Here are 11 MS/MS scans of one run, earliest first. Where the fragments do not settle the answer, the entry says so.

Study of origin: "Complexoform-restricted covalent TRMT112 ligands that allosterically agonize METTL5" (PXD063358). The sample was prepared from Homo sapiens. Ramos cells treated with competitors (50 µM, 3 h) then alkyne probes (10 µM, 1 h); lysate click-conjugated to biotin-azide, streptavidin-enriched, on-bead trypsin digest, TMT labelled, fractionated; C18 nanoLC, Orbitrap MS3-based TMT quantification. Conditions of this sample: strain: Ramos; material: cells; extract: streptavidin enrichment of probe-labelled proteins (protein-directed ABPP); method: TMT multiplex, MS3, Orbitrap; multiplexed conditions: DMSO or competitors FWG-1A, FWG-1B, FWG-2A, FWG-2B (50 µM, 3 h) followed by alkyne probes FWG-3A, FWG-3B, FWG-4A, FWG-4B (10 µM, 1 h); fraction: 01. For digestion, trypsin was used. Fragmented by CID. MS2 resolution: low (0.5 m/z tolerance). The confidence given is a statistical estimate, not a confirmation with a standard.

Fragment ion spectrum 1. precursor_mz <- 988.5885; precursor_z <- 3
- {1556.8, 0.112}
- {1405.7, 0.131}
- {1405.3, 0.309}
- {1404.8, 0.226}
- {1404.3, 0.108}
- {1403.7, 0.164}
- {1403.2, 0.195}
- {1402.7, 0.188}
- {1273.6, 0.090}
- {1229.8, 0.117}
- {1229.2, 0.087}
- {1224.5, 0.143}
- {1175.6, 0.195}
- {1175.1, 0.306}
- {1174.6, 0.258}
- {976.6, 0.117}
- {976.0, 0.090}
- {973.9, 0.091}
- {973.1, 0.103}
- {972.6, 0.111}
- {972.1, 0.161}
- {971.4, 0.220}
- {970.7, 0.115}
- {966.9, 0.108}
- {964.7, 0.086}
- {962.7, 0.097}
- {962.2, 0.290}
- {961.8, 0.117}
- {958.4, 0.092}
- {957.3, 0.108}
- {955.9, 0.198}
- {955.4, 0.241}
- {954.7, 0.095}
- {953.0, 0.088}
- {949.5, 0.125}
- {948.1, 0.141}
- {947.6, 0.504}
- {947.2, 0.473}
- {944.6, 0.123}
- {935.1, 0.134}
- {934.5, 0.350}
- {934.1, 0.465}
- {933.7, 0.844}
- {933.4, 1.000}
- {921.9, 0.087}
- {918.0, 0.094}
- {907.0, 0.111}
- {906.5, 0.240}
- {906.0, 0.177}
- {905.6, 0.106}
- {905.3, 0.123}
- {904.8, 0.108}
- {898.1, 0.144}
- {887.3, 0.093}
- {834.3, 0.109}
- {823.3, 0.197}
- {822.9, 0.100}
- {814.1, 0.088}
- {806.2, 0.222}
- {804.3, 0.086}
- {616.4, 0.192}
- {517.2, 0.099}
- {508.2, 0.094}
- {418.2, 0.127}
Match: unknown

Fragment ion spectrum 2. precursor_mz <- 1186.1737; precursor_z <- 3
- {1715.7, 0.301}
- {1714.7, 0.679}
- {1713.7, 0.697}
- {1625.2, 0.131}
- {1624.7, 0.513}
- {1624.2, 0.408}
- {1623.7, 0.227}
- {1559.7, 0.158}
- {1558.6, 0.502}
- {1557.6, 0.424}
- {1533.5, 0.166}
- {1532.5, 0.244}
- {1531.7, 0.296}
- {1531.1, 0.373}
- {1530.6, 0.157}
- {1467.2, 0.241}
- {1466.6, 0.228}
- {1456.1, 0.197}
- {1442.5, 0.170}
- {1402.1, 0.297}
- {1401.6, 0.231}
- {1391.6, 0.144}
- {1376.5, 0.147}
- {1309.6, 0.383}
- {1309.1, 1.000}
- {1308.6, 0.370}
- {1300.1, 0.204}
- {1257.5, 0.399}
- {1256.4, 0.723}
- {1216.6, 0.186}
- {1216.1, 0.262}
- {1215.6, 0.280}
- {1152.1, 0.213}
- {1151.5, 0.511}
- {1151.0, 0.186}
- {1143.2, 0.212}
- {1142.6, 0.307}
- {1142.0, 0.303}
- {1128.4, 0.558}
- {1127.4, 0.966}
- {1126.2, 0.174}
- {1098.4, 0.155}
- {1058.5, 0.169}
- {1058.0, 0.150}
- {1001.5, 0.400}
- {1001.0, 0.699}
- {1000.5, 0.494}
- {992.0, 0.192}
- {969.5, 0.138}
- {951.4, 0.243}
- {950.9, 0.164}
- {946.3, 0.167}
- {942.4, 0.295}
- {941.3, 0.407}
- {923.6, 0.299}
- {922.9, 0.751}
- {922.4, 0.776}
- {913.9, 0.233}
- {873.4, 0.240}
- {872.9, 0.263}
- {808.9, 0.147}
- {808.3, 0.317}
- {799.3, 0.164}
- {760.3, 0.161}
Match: EDM(ox)AALEK(tmtpro)DYEEVGVDSVEGEGEEEGEEY (99%)
Modified residues: oxidation on M3 and a TMTpro tag on K8; Intensity explained: 51%; Stretches of unproven order: E1-E7, K8-E11, S17-V18, G20-E21, G22-E23, G26-E27, E28-Y29
Assigned peaks: 941.3: y8; 1127.4: y10; 1256.4: y11; 1442.5: y13; 1557.6: y14; 1713.7: y16; 1391.6: y22++; 808.3: b11++; 872.9: b12++; 922.4: b13++; 951.4: b14++; 1000.5: b15++; 1058.5: b16++; 1151.5: b18++; 1215.6: b19++; 1309.1: b21++; 1401.6: b23++; 1466.6: b24++; 1531.1: b25++; 1623.7: b27++; 1300.1: b21-NH3++ or b21-H2O++; 942.4: y8 isotope; 1128.4: y10 isotope; 1257.5: y11 isotope; 1714.7: y16 isotope

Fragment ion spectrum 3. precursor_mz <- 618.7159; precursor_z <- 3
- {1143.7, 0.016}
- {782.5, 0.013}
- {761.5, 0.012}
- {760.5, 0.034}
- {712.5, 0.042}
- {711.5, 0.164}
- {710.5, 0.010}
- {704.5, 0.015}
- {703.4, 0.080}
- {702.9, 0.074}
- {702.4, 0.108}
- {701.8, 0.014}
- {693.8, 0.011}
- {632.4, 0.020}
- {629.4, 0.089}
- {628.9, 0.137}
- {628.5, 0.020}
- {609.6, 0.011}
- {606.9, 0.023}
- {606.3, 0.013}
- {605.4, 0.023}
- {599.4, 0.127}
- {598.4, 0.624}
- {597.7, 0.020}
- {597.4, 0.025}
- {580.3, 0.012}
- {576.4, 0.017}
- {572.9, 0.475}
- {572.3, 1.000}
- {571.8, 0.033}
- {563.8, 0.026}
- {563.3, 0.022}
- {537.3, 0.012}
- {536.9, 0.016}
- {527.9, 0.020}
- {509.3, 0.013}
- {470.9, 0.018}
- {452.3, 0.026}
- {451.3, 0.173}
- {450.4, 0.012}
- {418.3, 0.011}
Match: (tmtpro)-ITLAGPTNAIFK(tmtpro) (99%)
Modified residues: a TMTpro tag on the N-terminus and a TMTpro tag on K12; Intensity explained: 69%; Protein match: Poly(rC)-binding protein 2 (PCBP2, Q15366); Residues: 59-70; Stretches of unproven order: I1-G5, P6-A9
Assigned peaks: 451.3: y1; 598.4: y2; 711.5: y3; 760.5: b5; 1143.7: b9; 572.3: b9++; 628.9: b10++; 702.4: b11++; 563.3: b9-H2O++; 452.3: y1 isotope; 599.4: y2 isotope; 712.5: y3 isotope; 761.5: b5 isotope

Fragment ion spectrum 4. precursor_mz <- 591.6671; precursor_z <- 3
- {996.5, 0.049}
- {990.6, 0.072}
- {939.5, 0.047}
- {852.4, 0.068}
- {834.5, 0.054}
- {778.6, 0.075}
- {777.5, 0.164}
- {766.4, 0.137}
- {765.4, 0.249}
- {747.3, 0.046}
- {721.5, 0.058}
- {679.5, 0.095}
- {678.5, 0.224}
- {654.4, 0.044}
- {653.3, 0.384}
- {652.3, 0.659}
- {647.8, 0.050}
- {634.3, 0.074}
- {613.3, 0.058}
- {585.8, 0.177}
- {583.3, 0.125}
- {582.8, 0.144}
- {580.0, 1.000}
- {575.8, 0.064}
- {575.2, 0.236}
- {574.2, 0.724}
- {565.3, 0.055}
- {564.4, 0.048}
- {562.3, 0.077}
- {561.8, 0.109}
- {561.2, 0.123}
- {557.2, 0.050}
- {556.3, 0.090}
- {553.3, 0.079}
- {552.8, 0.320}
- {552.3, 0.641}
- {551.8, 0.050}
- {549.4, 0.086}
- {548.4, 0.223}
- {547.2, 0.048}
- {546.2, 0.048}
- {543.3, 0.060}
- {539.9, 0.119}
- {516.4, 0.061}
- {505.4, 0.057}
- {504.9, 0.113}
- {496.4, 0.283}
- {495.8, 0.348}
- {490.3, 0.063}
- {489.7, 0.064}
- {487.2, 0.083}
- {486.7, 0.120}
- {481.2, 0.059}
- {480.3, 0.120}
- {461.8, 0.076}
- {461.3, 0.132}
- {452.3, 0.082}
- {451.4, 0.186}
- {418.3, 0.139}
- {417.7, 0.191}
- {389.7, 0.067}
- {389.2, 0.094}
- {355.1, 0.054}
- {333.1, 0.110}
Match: (tmtpro)-LFLVGSSLN(deam)GFGTR (90%)
Modified residues: a TMTpro tag on the N-terminus and deamidation on N9; Intensity explained: 43%; Protein match: Poly(A) RNA polymerase GLD2 (TENT2, Q6PIY7); Residues: 197-210; Stretches of unproven order: N9-G10, G12-R14
Assigned peaks: 333.1: y3; 480.3: y4; 652.3: y6; 765.4: y7; 852.4: y8; 939.5: y9; 996.5: y10; 548.4: y11++; 418.3: b1; 565.3: b2; 777.5: b4; 504.9: b7++; 561.2: b8++; 634.3: y6-H2O; 990.6: b7-H2O; 495.8: b7-H2O++; 552.3: b8-H2O++; 417.7: y8-H2O++ or b5++; 461.3: y9-H2O++ or b6++; 678.5: b3 or y13++; 585.8: precursor-H2O+++; 766.4: y7 isotope; 778.6: b4 isotope

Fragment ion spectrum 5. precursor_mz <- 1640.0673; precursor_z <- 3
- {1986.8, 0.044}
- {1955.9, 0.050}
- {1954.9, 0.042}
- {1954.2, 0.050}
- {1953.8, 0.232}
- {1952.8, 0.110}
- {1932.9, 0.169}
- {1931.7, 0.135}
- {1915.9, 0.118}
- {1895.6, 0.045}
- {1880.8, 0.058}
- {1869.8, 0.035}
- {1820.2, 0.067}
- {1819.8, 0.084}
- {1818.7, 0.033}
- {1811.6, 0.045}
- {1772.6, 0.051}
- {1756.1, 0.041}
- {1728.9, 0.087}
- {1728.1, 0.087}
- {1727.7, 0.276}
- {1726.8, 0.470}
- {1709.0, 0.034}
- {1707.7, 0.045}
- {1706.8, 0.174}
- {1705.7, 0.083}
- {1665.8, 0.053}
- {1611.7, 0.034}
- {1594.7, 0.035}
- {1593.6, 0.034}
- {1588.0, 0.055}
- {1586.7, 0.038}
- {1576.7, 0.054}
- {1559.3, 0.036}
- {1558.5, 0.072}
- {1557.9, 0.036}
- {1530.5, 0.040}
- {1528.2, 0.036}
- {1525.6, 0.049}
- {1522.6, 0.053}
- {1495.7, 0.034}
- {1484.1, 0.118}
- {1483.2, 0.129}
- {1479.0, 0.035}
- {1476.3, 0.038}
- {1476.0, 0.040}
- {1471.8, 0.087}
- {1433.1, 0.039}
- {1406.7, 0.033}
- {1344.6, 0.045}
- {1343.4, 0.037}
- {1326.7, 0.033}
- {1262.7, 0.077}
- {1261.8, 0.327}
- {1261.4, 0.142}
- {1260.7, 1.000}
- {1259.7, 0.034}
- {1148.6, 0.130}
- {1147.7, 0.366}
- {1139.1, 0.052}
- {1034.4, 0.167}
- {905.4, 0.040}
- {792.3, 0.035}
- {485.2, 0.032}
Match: (tmtpro)-NEEDIEIIPIQEEEEEETETNFPEPPQDQESSPIENDSSP at M+1 (55%) or another sequence or form (45%)
Assigned peaks: 1726.8: y16; 1952.8: y18; 792.3: b4; 905.4: b5; 1034.4: b6; 1147.7: b7; 1260.7: b8; 1728.1: b12; 1483.2: b22++; 1611.7: y15-H2O; 1148.6: b7 isotope; 1727.7: y16 isotope

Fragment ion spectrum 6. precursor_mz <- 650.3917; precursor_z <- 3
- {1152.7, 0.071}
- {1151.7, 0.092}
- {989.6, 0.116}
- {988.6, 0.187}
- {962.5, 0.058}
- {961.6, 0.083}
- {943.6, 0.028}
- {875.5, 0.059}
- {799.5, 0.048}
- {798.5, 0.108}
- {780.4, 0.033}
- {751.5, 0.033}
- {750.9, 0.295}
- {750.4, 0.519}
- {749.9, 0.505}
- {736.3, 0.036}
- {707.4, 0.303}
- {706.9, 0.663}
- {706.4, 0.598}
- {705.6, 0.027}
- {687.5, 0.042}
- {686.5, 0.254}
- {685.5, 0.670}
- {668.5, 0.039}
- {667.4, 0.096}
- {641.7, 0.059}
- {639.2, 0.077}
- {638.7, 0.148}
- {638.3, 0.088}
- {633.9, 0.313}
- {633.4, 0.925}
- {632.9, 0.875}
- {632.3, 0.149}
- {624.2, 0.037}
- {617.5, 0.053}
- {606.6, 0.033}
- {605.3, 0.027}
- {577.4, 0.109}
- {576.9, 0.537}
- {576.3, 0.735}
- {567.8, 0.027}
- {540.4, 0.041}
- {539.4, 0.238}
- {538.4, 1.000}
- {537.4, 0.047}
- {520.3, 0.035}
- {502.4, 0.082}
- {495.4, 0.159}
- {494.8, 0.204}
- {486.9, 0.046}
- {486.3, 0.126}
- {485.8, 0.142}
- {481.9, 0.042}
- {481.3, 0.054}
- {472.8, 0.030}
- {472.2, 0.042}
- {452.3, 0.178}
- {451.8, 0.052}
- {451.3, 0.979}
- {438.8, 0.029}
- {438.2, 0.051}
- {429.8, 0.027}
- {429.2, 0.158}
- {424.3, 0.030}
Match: (tmtpro)-ILENTIYLFSK(tmtpro) (99%)
Modified residues: a TMTpro tag on the N-terminus and a TMTpro tag on K11; Intensity explained: 59%; Protein match: Methylcrotonoyl-CoA carboxylase subunit alpha, mitochondrial (MCCC1, Q96RQ3); Residues: 613-623; Stretches of unproven order: I1-T5
Assigned peaks: 451.3: y1; 538.4: y2; 685.5: y3; 798.5: y4; 961.6: y5; 481.3: y5++; 875.5: b5; 438.2: b5++; 988.6: b6; 494.8: b6++; 1151.7: b7; 576.3: b7++; 633.4: b8++; 706.9: b9++; 750.4: b10++; 520.3: y2-H2O; 667.4: y3-H2O; 485.8: b6-H2O++; 632.3: a3; 539.4: y2 isotope; 668.5: y3-H2O isotope; 686.5: y3 isotope; 799.5: y4 isotope; 962.5: y5 isotope; 989.6: b6 isotope; 1152.7: b7 isotope

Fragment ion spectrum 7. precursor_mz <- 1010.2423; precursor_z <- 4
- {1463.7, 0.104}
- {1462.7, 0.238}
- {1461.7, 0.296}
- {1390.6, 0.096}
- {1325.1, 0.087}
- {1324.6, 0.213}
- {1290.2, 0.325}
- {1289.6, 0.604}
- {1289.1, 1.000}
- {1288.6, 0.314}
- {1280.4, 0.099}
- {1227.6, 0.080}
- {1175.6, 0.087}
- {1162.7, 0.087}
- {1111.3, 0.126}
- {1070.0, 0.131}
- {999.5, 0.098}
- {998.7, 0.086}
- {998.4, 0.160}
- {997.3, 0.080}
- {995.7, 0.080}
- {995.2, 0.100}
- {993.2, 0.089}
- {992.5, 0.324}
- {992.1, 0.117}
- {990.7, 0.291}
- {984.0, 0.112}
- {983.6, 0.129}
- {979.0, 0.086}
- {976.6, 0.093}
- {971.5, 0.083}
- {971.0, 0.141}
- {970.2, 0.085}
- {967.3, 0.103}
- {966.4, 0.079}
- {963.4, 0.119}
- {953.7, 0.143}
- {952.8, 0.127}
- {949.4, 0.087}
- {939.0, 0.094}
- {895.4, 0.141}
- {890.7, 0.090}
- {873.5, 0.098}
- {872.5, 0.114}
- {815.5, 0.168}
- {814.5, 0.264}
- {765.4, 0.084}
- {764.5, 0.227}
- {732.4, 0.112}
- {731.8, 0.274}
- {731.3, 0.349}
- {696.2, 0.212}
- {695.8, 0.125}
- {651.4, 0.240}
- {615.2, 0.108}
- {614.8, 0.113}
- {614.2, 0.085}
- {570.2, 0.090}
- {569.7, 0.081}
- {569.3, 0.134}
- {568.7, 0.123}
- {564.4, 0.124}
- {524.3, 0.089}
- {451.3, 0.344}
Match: (tmtpro)-SSWVMTC(cam)AYAPSGNFVAC(cam)GGLDNIC(cam)SIYSLK(tmtpro) at M+1 (50%) or (tmtpro)-SSWVMTC(cam)AYAPSGN(deam)FVAC(cam)GGLDNIC(cam)SIYSLK(tmtpro) (15%) or (tmtpro)-SSWVMTC(cam)AYAPSGNFVAC(cam)GGLDN(deam)IC(cam)SIYSLK(tmtpro) (10%) or another sequence or form (25%)
Assigned peaks, taking the likeliest candidate: 451.3: y1; 564.4: y2; 651.4: y3; 814.5: y4; 872.5: y13++; 1111.3: y17++; 1289.1: y21++; 764.5: b4; 895.4: b5; 1227.6: b8; 1390.6: b9; 1461.7: b10; 731.3: b10++; 765.4: b4 isotope; 815.5: y4 isotope; 1462.7: b10 isotope

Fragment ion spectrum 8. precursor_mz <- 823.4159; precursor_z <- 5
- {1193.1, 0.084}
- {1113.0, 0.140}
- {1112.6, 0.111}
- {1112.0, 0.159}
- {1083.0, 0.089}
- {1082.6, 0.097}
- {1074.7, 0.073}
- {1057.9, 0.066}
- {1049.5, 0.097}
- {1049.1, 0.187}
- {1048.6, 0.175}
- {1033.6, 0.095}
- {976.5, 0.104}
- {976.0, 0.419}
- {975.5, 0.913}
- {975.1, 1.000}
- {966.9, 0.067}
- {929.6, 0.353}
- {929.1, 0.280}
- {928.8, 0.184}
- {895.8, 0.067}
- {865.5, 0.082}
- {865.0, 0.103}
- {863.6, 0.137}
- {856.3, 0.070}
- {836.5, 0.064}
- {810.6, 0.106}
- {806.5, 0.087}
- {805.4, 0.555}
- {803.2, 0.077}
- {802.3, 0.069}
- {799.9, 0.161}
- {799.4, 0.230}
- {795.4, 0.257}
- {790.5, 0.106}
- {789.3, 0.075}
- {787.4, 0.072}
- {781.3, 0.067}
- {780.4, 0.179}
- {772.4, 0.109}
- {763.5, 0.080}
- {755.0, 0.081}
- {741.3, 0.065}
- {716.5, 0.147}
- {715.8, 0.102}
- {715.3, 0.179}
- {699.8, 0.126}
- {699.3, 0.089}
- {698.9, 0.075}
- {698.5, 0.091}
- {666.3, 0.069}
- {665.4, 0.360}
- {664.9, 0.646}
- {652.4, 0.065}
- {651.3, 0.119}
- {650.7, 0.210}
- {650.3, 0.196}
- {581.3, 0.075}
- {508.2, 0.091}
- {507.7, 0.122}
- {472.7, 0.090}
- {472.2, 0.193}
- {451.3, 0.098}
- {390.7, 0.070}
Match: (tmtpro)-EM(ox)AQYASNITSVLC(cam)QFPSQQIANILDSHAATLNR at M+1 (85%) or another sequence or form (15%)
Modified residues: a TMTpro tag on the N-terminus, oxidation on M2 and carbamidomethylation on C14; Intensity explained: 26%; Protein match: Acetyl-CoA carboxylase 1 (ACACA, Q13085); Residues: 921-954; Stretches of unproven order: E1-M2, A3-Q4, Y5-I9, T10-C14, P17-Q20, A22-R34
Assigned peaks: 698.5: y13++; 755.0: y14++; 975.1: y18++; 1048.6: y19++; 1112.6: y20++; 929.1: y25+++; 581.3: b2; 780.4: b4; 664.9: b9++; 763.5: b4-NH3; 781.3: b4 isotope

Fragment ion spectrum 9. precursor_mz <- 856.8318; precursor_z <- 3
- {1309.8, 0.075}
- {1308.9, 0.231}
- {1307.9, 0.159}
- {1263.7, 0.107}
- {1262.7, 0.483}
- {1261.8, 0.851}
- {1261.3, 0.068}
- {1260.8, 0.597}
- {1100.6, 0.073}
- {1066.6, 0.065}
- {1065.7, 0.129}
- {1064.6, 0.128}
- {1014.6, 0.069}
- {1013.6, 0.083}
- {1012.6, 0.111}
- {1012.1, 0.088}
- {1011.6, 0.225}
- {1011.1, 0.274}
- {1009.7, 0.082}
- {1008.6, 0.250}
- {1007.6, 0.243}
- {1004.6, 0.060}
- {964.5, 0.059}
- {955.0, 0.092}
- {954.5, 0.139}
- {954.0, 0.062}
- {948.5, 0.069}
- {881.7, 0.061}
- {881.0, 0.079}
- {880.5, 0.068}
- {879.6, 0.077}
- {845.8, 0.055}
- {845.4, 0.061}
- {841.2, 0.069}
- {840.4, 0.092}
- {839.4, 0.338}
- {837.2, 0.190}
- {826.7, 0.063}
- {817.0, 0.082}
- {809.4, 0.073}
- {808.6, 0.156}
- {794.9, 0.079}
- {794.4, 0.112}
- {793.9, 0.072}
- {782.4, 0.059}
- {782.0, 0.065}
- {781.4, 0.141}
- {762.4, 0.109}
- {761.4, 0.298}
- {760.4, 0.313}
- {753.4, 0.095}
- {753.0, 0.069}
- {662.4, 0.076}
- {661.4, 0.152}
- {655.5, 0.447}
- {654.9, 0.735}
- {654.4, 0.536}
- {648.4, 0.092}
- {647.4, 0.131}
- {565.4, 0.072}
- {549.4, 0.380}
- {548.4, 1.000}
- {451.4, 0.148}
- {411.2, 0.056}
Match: (tmtpro)-ISEM(ox)LLGPVPPSFAFLPK(tmtpro) at M+1 (99%)
Modified residues: a TMTpro tag on the N-terminus, oxidation on M4 and a TMTpro tag on K18; Intensity explained: 39%; Protein match: tRNA-dihydrouridine(47) synthase [NAD(P)(+)]-like (DUS3L, Q96G46); Residues: 626-643; Stretches of unproven order: I1-M4, P8-V9, P10-F13
Assigned peaks: 451.4: y1; 548.4: y2; 661.4: y3; 808.6: y4; 879.6: y5; 1307.9: y9; 654.9: y9++; 781.4: b4; 1007.6: b6; 1064.6: b7; 1260.8: b9; 954.5: b15++; 1008.6: y6-H2O; 753.4: a4; 549.4: y2 isotope; 662.4: y3 isotope; 809.4: y4 isotope

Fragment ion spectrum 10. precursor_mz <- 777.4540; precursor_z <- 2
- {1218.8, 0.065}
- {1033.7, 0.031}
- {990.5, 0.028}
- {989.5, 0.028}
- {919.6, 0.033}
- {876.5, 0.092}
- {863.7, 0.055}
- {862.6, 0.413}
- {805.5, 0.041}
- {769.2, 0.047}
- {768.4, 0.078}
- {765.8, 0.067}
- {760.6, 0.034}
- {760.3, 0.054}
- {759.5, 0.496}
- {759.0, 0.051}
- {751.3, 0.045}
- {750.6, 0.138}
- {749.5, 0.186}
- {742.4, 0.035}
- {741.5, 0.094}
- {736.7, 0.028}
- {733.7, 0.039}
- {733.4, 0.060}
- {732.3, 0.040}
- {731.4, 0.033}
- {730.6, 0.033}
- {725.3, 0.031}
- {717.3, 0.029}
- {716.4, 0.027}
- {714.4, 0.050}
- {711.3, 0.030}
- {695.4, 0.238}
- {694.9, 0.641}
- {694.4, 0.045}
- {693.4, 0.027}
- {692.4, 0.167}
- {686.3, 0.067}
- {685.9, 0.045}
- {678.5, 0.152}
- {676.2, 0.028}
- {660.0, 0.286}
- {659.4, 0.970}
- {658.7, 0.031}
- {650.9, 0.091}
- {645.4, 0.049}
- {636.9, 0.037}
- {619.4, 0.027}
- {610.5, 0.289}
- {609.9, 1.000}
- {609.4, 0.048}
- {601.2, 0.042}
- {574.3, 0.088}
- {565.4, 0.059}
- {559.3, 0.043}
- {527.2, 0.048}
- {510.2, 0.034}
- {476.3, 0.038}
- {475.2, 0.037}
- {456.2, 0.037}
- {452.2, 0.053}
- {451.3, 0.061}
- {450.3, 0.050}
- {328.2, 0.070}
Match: (tmtpro)-FIIAIGNNAVAF (99%)
Modified residues: a TMTpro tag on the N-terminus; Intensity explained: 18%; Protein match: Proteasome assembly chaperone 1 (PSMG1, O95456); Residues: 71-82; Stretches of unproven order: F1-I2, N8-A9, V10-F12
Assigned peaks: 692.4: y7; 805.5: y8; 876.5: y9; 989.5: y10; 565.4: b2; 678.5: b3; 749.5: b4; 862.6: b5; 919.6: b6; 1033.7: b7; 1218.8: b9; 693.4: y7 isotope; 863.7: b5 isotope

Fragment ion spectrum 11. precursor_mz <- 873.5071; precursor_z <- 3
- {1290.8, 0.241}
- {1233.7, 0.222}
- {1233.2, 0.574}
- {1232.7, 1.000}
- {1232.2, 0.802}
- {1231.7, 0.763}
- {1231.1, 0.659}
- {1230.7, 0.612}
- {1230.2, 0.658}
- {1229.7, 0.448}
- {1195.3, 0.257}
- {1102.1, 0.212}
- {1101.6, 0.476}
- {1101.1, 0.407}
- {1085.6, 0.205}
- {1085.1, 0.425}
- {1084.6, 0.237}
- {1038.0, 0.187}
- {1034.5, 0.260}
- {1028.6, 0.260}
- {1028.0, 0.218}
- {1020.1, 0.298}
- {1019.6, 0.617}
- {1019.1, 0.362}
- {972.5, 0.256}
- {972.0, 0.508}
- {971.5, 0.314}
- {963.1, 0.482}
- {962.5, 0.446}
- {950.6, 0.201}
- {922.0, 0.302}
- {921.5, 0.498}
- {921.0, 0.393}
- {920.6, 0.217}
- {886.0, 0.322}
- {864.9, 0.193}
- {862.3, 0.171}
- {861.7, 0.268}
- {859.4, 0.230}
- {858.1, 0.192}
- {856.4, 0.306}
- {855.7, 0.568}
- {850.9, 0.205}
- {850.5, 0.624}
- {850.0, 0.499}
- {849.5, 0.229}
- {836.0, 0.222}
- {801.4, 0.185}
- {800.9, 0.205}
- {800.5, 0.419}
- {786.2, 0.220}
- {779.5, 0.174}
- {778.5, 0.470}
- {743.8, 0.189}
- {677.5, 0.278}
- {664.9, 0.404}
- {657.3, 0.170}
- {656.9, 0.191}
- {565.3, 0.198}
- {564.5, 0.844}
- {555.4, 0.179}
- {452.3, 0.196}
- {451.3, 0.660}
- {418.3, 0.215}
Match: no peptide assigned